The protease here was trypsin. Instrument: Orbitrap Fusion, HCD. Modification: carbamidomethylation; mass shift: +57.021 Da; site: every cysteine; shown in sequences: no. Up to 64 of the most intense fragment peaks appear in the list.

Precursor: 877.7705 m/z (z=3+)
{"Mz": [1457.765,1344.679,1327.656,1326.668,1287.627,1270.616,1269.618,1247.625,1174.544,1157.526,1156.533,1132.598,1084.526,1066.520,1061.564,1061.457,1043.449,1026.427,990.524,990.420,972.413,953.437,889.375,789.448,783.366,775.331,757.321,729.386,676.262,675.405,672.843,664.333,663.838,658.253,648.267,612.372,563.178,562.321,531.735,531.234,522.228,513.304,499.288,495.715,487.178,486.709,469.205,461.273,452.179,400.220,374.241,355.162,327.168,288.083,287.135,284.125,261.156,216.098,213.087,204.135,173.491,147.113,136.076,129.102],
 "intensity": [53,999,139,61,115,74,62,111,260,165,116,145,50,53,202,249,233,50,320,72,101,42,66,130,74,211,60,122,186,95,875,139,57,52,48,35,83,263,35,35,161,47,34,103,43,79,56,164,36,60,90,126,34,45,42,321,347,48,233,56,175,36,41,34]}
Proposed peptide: N[Deamidated]GDSGMLVNTALLPDAANSNITSIGGK
Conf.: very strong, 98%
Formula: C109H183N31O42S | Calculated monoisotopic mass: 2630.2858 Da | Backbone bonds with an ion: 21 of 26 | Order not shown by the fragments: N1-D3, S4-M6, N18-S19
Marked peaks: 129.102 y1-H2O | 147.113 y1 | 204.135 y2 | 213.087 internal-PD | 216.098 internal-NT | 261.156 y3 | 284.125 internal-PDA | 287.135 internal-NTA | 288.083 b3 | 355.162 internal-PDAA | 374.241 y4 | 400.220 internal-NTAL | 461.273 y5 | 469.205 internal-PDAAN | 562.321 y6 | 563.178 b6 | 648.267 a7 | 658.253 b7-H2O | 663.838 y14-H2O²⁺ | 664.333 y14-NH3²⁺ | 672.843 y14²⁺ | 675.405 y7 | 676.262 b7 | 729.386 y15²⁺ | 757.321 b8-H2O | 775.331 b8 | 789.448 y8 | 889.375 b9 | 972.413 b10-H2O | 990.420 b10 | 990.524 y10 | 1043.449 b11-H2O | 1061.457 b11 | 1061.564 y11 | 1132.598 y12 | 1156.533 b12-H2O | 1157.526 b12-NH3 | 1174.544 b12 | 1247.625 y13 | 1269.618 b13-H2O | 1270.616 b13-H2O iso1 | 1287.627 b13 | 1326.668 y14-H2O | 1327.656 y14-NH3 | 1344.679 y14 | 1457.765 y15